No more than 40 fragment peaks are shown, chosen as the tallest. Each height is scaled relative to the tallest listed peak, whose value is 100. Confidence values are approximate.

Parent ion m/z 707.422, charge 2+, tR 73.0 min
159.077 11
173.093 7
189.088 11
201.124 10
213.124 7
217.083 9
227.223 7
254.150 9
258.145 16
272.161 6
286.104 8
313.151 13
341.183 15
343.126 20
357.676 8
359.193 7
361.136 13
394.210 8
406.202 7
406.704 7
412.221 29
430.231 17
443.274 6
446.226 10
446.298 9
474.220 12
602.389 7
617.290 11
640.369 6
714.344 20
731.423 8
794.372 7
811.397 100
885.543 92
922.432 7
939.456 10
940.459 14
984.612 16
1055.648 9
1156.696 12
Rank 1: SAVTAVPSVGVSLVK (0.99)
PTMs: none
Intensity explained: 46%
Protein match: Uncharacterized protein isoform X1 (zgc:153675, A0A8M2BFL5)
Explained peaks: 159.077 is b2, 173.093 is internal-TA, 201.124 is internal-VT, 254.150 is internal-AVT-18, 258.145 is b3, 272.161 is internal-AVT, 341.183 is b4-18, 359.193 is b4, 412.221 is b5-18, 430.231 is b5, 443.274 is y9(2+), 446.298 is y4, 602.389 is y6, 885.543 is y9, 984.612 is y10, 1055.648 is y11, 1156.696 is y12

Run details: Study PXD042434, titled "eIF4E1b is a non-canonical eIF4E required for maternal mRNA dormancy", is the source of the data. The sample comes from Danio rerio. Enzyme: trypsin. Method used for fragmentation: HCD.